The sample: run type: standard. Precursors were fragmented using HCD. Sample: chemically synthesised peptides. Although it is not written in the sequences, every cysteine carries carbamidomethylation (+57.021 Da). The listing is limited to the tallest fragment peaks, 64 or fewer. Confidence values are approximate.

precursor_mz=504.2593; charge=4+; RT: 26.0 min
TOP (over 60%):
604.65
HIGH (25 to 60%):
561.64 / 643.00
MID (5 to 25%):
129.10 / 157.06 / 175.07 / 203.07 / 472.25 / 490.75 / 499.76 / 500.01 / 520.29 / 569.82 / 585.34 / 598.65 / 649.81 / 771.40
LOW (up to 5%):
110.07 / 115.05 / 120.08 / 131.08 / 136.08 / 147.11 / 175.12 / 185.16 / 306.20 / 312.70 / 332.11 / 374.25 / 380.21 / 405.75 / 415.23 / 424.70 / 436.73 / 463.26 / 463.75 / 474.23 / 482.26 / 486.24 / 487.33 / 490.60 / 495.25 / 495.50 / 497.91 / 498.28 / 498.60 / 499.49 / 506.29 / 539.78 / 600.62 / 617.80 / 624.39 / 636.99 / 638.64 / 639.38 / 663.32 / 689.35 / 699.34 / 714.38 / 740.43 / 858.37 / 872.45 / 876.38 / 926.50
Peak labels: 175.12 [y1 +R]; 374.25 [y3 +AK]; 487.33 [y4 +L]; 624.39 [y5 +H]; 312.70 [y5^2+]; 405.75 [y7^2+ +SV]; 463.26 [y8^2+ +D]; 520.29 [y9^2+ +N]; 569.82 [y10^2+ +V]; 380.21 [y10^3+]; 490.60 [y13^3+ +PSF]; 561.64 [y15^3+ +GR]; 604.65 [y16^3+ +E]; 643.00 [y17^3+ +D]; 203.07 [b2 +SD]; 332.11 [b3 +E]; 876.38 [b8]; 858.37 [b8-H2O]; 175.07 [a2]; 499.76 [precursor-H2O^4+]; 500.01 [precursor-NH3^4+]; 110.07 [Imm-H]; 120.08 [Imm-F]
Sequence: SDEGRPSFVNDSVHLAKR, almost certain
Modified residues: none
Elemental formula: C85H136N28O29
Error: +2.6 ppm
Explained intensity: 64%
Order taken from the database: G4-R5, P6-F8, S12-V13, A16-K17